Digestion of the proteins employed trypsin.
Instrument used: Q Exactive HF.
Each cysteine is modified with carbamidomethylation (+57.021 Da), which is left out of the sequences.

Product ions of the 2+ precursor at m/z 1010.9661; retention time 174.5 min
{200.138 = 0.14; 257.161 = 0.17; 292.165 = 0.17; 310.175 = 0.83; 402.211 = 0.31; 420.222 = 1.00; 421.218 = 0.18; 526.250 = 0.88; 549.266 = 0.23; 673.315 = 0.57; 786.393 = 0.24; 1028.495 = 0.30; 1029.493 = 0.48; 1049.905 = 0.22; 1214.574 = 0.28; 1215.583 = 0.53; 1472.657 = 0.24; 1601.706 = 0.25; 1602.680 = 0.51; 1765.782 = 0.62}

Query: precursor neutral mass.
2019.918 Da, from (m/z − 1.00728) × 2.

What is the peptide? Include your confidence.
GAKYEEEWNQLFSEYK
How sure: very high

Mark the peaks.
- 200.138: int AK
- 257.161: b_3
- 292.165: y_2-H2O
- 310.175: y_2
- 402.211: b_4-H2O
- 420.222: b_4
- 526.250: y_4
- 549.266: b_5
- 673.315: y_5
- 786.393: y_6
- 1028.495: y_8
- 1214.574: y_9
- 1472.657: y_11
- 1601.706: y_12

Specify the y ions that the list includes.
y2, y4, y5, y6, y8, y9, y11 and y12.

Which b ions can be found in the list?
b3, b4 and b5.

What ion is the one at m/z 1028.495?
The ion observed at m/z 1028.495 is y_8. It represents the last 8 residues (NQLFSEYK), charge 1+.

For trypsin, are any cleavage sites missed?
After K3; 1 in total.